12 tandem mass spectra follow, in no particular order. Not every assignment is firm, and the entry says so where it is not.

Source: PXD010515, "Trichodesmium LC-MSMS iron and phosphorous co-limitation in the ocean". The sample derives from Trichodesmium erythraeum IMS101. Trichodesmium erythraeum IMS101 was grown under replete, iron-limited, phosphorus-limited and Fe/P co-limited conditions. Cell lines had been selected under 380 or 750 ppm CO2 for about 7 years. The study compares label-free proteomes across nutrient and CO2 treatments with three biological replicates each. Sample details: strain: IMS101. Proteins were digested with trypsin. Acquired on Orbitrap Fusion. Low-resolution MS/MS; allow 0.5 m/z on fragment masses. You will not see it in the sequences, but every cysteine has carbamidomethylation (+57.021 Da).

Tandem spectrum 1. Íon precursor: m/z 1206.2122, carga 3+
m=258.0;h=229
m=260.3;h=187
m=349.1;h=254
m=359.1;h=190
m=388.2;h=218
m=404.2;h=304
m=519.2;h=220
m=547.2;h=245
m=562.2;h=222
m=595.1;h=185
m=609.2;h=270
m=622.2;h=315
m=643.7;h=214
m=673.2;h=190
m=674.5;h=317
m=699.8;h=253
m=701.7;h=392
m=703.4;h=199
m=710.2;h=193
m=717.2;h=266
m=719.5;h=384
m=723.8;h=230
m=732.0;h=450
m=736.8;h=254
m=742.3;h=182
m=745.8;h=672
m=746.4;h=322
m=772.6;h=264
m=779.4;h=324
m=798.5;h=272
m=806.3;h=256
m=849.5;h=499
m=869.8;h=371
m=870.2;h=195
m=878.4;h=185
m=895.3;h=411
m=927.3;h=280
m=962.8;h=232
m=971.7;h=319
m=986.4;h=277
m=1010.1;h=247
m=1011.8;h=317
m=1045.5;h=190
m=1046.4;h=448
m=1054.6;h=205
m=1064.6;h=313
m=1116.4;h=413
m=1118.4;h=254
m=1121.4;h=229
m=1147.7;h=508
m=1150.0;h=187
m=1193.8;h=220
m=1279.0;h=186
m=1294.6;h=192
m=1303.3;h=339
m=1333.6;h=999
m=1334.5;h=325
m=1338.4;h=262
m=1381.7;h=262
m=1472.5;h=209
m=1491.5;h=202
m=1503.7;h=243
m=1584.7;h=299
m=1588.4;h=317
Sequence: unknown
Neutral mass: 3615.615 Da

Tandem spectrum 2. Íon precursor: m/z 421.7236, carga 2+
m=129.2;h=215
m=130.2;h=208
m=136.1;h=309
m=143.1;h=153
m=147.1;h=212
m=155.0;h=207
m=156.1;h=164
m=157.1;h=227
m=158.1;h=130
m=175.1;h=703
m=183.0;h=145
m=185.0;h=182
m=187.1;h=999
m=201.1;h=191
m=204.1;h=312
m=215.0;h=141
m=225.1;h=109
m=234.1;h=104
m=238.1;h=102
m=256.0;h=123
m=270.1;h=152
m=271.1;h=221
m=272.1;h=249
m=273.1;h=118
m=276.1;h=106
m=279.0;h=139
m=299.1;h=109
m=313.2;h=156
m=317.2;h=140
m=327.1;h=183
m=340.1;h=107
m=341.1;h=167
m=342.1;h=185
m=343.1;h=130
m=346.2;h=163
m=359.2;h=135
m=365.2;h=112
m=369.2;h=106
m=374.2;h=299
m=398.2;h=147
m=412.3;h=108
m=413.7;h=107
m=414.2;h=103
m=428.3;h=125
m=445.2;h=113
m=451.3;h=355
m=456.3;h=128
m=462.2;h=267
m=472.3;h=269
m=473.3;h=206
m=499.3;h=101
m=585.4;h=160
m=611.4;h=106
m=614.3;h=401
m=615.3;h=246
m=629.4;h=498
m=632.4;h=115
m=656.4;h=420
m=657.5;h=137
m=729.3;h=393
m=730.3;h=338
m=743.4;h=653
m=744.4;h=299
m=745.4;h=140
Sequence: no reliable match
Neutral mass: 841.433 Da

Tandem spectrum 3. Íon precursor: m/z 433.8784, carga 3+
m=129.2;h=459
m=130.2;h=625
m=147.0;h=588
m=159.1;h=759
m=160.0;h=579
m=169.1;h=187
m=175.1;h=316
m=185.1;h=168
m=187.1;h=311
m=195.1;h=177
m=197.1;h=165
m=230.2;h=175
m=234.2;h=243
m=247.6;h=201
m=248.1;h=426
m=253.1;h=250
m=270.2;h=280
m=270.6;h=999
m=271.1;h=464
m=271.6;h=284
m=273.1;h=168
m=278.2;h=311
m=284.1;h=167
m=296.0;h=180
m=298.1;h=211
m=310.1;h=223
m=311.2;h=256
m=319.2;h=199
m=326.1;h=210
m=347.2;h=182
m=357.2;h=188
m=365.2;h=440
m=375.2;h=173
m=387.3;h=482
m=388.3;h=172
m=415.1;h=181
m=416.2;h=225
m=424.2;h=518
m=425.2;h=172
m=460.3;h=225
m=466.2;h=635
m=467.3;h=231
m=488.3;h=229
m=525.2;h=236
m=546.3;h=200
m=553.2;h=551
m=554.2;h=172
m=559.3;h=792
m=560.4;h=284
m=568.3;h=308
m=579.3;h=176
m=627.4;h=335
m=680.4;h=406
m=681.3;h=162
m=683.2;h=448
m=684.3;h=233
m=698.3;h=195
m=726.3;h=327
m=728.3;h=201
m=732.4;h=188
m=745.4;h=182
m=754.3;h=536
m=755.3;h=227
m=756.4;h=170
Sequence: not identified
Neutral mass: 1298.613 Da

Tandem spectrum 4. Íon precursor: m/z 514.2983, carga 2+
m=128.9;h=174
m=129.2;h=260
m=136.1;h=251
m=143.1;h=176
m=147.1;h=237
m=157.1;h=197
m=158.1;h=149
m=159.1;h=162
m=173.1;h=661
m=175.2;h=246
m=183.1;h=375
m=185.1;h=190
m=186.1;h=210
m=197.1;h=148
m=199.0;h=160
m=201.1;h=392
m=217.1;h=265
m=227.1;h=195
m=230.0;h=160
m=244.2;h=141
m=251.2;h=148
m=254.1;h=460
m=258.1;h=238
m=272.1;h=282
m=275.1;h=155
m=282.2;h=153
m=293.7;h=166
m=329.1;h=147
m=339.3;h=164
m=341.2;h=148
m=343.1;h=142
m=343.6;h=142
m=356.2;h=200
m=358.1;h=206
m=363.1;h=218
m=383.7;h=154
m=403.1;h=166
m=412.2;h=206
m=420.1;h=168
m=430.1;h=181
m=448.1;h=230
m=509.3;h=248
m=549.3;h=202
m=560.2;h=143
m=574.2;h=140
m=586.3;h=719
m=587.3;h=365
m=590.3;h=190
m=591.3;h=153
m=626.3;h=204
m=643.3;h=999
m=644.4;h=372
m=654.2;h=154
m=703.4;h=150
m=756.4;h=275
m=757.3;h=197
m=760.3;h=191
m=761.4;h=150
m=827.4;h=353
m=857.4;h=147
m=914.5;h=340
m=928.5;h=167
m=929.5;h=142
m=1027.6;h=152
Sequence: PAVGETRIGK
Estimated confidence: likely, 80%
Neutral mass: 1026.582 Da
Peaks accounted for:
  129.2 y1-H2O
  147.1 y1
  186.1 y2-H2O
  574.2 y5
  703.4 y6
  760.3 y7

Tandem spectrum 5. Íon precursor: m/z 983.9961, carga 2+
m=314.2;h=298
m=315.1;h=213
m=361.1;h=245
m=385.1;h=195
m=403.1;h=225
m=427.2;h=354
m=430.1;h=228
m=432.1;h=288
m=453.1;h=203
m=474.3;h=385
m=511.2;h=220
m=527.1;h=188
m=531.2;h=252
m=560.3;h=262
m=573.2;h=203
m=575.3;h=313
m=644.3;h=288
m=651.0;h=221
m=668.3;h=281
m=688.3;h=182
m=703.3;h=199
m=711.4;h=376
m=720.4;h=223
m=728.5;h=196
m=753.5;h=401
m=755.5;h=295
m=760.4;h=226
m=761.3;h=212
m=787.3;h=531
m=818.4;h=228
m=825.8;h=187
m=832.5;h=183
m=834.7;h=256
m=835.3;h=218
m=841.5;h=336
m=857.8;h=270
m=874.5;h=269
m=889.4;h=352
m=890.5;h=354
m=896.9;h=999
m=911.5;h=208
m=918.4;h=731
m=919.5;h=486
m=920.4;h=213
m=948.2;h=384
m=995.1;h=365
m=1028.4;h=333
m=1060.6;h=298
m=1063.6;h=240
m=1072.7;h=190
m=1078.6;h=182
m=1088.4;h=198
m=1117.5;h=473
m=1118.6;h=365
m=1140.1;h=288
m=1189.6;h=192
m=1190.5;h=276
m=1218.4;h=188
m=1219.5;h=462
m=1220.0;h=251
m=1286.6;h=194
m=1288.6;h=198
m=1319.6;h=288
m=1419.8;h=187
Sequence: no peptide assigned
Neutral mass: 1965.978 Da

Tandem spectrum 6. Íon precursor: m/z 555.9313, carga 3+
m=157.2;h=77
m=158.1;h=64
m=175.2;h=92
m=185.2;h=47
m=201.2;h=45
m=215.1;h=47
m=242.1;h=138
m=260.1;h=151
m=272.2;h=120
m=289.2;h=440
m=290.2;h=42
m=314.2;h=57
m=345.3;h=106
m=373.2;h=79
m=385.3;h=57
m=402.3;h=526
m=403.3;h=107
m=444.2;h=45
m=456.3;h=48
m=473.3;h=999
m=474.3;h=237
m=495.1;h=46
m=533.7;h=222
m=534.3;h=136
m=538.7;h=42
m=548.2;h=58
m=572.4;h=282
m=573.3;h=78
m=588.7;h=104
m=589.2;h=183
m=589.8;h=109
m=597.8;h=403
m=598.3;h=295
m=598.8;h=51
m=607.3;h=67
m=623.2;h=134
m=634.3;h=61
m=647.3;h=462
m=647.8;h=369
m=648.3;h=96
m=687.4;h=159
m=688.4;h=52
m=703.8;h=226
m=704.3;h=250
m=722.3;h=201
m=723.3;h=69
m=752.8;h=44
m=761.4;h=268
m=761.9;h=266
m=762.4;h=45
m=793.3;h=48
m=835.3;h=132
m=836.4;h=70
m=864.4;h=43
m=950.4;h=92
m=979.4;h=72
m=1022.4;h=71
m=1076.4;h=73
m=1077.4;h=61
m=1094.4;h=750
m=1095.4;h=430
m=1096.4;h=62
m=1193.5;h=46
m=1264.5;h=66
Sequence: unassigned
Neutral mass: 1664.772 Da

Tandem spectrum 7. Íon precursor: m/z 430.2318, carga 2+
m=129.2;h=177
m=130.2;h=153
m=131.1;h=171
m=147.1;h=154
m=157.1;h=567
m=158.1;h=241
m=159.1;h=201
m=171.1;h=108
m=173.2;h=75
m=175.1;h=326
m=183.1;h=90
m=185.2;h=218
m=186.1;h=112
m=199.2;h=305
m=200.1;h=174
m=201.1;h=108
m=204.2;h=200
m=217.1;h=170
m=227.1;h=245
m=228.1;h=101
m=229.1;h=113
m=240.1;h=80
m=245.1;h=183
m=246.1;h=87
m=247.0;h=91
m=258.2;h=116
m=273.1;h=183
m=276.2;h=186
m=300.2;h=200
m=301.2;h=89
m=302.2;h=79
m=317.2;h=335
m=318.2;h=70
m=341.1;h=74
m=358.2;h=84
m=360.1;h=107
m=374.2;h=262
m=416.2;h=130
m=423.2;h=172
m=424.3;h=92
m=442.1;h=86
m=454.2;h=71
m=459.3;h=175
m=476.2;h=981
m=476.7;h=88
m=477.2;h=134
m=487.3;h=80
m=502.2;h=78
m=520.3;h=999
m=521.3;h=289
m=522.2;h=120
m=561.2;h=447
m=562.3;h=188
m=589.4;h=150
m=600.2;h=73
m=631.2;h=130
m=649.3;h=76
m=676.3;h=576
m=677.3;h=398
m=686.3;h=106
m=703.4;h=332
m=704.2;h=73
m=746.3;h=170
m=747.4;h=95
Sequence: IPEPFEK
Estimated confidence: probable, 90%
Theoretical neutral mass: 858.4487 Da | Intensity explained: 21% | Protein's organism: Trichodesmium erythraeum | Neutral mass: 858.449 Da
Peaks accounted for:
  129.2 y1-H2O
  147.1 y1
  183.1 a2
  258.2 y2-H2O
  276.2 y2
  423.2 y3
  502.2 y4-H2O
  520.3 y4
  521.3 y4+i
  649.3 y5
  746.3 y6
  747.4 y6+i

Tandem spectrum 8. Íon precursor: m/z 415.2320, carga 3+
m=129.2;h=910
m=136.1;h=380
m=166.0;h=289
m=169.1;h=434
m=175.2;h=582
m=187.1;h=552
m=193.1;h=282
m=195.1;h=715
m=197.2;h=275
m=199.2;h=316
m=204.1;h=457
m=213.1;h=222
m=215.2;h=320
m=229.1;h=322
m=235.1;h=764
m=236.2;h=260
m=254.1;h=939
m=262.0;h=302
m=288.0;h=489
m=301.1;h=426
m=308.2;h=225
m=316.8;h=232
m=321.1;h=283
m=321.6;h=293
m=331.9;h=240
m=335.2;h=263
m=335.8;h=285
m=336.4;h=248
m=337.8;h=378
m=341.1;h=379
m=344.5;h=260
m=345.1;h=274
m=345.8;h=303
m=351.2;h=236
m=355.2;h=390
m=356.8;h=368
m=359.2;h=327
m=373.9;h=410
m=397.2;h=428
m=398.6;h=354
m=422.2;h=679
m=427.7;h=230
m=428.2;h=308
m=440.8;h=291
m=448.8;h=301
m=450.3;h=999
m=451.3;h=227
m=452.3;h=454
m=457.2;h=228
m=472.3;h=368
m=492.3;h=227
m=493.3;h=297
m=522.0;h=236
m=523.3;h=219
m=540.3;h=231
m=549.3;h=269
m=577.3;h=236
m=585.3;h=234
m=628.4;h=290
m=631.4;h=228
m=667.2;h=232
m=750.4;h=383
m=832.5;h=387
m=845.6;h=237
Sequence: unidentified
Neutral mass: 1242.674 Da

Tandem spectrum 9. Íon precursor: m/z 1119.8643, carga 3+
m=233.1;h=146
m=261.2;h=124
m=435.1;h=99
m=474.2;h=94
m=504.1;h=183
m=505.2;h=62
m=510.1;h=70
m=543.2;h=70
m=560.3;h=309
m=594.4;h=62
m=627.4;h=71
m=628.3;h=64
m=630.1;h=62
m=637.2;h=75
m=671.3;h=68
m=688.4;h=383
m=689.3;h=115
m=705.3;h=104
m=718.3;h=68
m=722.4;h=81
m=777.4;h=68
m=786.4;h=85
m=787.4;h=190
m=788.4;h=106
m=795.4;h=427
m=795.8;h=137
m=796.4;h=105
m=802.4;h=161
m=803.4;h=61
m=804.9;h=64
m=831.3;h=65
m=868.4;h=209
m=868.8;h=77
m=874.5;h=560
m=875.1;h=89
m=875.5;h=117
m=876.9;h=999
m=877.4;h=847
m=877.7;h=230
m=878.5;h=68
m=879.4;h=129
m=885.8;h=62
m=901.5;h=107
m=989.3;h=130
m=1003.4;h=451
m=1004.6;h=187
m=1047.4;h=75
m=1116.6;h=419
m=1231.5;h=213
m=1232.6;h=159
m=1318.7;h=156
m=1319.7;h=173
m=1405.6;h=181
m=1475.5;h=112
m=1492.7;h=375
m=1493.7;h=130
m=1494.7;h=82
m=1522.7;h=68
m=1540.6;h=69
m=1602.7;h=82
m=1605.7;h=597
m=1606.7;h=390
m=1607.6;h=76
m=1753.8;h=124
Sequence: unassigned
Neutral mass: 3356.571 Da

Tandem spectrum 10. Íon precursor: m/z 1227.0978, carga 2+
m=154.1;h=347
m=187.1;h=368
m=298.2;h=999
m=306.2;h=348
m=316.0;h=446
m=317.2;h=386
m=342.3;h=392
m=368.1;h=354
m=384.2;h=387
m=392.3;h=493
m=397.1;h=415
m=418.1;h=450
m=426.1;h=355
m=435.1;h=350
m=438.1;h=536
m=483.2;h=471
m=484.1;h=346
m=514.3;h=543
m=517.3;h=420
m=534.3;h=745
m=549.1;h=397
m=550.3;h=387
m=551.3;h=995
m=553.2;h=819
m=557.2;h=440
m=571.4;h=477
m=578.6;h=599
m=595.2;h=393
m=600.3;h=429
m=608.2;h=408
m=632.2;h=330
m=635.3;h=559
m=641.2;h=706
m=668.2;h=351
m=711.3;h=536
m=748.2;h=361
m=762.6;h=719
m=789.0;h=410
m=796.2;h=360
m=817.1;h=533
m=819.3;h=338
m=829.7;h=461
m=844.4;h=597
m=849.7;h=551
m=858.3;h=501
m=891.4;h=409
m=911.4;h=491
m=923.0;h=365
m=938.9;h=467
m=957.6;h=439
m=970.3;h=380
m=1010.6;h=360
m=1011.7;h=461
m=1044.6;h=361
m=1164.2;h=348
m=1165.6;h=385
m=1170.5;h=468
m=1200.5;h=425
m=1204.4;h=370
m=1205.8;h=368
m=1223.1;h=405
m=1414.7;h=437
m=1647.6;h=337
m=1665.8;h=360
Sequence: unknown
Neutral mass: 2452.181 Da

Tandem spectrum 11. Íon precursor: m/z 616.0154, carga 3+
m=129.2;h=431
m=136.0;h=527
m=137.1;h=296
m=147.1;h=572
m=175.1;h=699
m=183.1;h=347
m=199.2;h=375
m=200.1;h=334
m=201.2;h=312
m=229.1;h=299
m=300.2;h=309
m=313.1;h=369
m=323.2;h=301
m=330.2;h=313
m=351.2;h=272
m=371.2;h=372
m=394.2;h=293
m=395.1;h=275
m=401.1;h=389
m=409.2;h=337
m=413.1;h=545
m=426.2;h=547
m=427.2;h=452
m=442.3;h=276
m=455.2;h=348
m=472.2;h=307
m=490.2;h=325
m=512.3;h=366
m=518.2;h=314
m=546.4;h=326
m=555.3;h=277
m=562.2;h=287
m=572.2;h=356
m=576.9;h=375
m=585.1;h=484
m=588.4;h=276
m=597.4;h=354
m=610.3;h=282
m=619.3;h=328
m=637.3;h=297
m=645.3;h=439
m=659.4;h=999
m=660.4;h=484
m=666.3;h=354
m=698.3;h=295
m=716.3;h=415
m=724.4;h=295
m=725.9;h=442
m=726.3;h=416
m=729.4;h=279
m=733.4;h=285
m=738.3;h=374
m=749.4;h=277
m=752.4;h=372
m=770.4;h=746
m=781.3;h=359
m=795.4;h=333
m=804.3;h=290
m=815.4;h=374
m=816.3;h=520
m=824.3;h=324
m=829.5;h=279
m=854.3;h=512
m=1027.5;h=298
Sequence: TPDGYLVSLLQPTKVSK
Estimated confidence: probable, 85%
Theoretical neutral mass: 1845.0248 Da | Intensity explained: 22% | Protein's organism: Trichodesmium erythraeum | Neutral mass: 1845.024 Da
Peaks accounted for:
  136.0 immonium Y
  147.1 y1
  199.2 b2
  371.2 b4
  394.2 y7²⁺
  442.3 y8-NH3²⁺ or y8-H2O²⁺
  562.2 y5
  610.3 parent-H2O³⁺
  659.4 y6
  660.4 y6+i
  729.4 y13-H2O²⁺ or b7-NH3
  738.3 y13²⁺
  824.3 y15²⁺

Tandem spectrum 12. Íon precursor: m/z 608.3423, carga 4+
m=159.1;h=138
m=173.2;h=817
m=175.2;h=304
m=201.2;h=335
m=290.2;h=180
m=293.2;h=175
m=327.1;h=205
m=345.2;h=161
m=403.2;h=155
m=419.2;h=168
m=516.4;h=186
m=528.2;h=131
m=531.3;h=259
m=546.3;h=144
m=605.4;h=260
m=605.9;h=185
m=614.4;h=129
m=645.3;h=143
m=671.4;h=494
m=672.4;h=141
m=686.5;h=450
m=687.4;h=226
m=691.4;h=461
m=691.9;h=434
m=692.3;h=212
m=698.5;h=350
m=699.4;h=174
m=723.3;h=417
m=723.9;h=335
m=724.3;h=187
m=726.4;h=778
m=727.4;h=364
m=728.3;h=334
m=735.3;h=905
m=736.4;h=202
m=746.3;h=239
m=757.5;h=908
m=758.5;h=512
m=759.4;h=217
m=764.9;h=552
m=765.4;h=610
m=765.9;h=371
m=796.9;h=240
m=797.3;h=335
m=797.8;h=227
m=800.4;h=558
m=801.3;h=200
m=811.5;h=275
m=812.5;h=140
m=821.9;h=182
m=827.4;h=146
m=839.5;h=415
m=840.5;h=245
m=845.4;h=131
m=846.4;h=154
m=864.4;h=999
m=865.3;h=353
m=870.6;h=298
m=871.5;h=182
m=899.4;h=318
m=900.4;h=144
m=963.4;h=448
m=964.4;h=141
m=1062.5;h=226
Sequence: none found
Neutral mass: 2429.340 Da